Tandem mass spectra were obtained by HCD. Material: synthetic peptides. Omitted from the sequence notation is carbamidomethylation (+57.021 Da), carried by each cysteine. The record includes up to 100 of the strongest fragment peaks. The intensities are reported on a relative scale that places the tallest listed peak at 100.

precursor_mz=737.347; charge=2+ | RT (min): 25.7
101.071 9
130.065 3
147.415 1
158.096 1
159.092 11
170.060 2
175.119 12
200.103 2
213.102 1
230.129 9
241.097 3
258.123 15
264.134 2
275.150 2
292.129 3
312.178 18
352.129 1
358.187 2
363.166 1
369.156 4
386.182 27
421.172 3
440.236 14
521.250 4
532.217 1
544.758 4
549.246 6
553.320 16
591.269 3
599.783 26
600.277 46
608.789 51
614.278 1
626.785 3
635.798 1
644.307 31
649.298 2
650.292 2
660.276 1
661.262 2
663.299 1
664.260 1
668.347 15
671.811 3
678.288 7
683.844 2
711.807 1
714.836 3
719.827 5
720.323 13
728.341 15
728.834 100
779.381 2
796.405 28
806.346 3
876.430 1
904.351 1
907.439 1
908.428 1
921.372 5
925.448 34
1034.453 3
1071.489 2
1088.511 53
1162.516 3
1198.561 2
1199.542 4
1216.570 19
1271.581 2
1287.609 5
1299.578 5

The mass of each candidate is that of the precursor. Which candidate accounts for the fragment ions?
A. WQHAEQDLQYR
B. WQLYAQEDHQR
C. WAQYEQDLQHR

C; WAQYEQDLQHR. The b and y ion matches total 5 for A, 7 for B and 23 for C.

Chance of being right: 99%
Fragment matches: 728.83 (parent-NH3^2+), 1088.51 (y8), 608.79 (y9^2+), 600.28 (y9-NH3^2+), 925.45 (y7), 644.31 (y10^2+), 796.41 (y6), 386.18 (b3), 599.78 (y9-H2O^2+), 1216.57 (y9), 312.18 (y2), 553.32 (y4), 728.34 (parent-H2O^2+), 668.35 (y5), 258.12 (b2), 440.24 (y3), 175.12 (y1), 159.09 (Imm-W), 230.13 (a2), 101.07 (Imm-Q), 678.29 (b5), 549.25 (b4), 1299.58 (b10), 1287.61 (y10), 921.37 (b7), 544.76 (y8^2+), 521.25 (a4), 1199.54 (y9-NH3), 369.16 (b3-NH3), 1162.52 (b9), 292.13 (int. QY), 806.35 (b6), 1034.45 (b8), 421.17 (int. QYE), 200.10 (int. AQ), 650.29 (b10^2+), 1071.49 (y8-NH3), 1198.56 (y9-H2O), 358.19 (a3), 779.38 (y6-NH3), 264.13 (int. QY-CO), 1271.58 (a10), 661.26 (b5-NH3), 908.43 (y7-NH3), 532.22 (b4-NH3), 363.17 (int. AQY), 907.44 (y7-H2O), 635.80 (y10-NH3^2+), 660.28 (b5-H2O), 904.35 (b7-NH3)